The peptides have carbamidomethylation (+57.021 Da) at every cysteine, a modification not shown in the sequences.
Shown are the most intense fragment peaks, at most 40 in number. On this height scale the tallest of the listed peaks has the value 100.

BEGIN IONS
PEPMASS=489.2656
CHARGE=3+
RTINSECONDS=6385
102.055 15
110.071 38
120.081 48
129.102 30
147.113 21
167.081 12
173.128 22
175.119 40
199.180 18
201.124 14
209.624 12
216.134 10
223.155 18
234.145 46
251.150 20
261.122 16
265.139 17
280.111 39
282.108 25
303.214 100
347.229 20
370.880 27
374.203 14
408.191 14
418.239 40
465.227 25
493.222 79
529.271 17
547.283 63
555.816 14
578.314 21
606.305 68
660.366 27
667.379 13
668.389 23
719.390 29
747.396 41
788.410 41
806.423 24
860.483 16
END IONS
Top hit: (-17.03)-QMLHILSLEDKR
ID confidence: 99%
Calculated mass: 1464.7759 Da
Backbone bonds with an ion: 9 of 11
Species: Mus musculus
Precursor neutral mass: 1464.775 Da
Residues whose order the peaks leave open: Q1-L3
Fragment assignments:
y1: 175.119
y2: 303.214
y3: 418.239
y3++: 209.624
y4: 547.283
y5: 660.366
y6: 747.396
y6++: 374.203
y7: 860.483
y9++: 555.816
y9+++: 370.880
b4: 493.222
b5: 606.305
b6: 719.390
b7: 806.423
y4-H2O: 529.271
y4-H2O++: 265.139
b7-H2O: 788.410
a4: 465.227
a5: 578.314
internal-LS-CO: 173.128
internal-LS: 201.124
internal-LH-CO: 223.155
internal-LH: 251.150
E immonium: 102.055
H immonium: 110.071

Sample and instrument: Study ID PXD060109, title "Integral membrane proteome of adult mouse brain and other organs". This one is from Mus musculus. Proteins were cut into peptides with trypsin.